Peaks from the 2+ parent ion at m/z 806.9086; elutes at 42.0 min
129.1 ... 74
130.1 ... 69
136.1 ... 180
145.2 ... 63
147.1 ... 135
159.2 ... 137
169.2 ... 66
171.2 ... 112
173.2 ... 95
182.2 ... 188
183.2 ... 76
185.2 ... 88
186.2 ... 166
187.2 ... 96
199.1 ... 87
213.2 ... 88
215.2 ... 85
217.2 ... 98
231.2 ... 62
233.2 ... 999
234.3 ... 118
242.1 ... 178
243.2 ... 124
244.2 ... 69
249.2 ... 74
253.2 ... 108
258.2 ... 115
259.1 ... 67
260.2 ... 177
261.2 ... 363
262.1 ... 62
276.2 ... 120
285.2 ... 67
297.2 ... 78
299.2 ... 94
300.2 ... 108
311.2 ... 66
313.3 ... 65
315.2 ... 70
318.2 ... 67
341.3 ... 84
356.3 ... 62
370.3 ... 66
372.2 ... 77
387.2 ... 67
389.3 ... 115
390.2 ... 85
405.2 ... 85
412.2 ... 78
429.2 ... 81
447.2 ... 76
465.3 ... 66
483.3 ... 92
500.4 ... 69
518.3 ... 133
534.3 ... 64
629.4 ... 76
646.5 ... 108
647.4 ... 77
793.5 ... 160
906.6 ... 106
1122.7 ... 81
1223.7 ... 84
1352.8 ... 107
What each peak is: [(147.1, "y1"), (260.2, "y2"), (389.3, "y3"), (518.3, "y4"), (646.5, "y5"), (793.5, "y6"), (906.6, "y7"), (1122.7, "y9"), (1223.7, "y10"), (1352.8, "y11"), (261.2, "b2"), (390.2, "b3"), (129.1, "y1-H2O"), (242.1, "y2-H2O"), (500.4, "y4-H2O"), (629.4, "y5-NH3"), (233.2, "a2")]
Hits:
1. FIETSEIFQEELK: very strong, 99%
Theoretical neutral mass: 1611.8032 Da
Matched intensity: 42%
Backbone bonds with an ion: 10 of 12
Precursor neutral mass: 1611.803 Da
Order taken from the database: F1-I2, S5-E6

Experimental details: Sample source (organism): Apis mellifera. The sample: material: hemocytes; extract: cell-surface tryptic shaving peptides. Digestion enzyme: trypsin. The peptide ions were fragmented by HCD; the mass spectrometer was Orbitrap Exploris 240. Expect fragment mass errors of up to 0.5 m/z.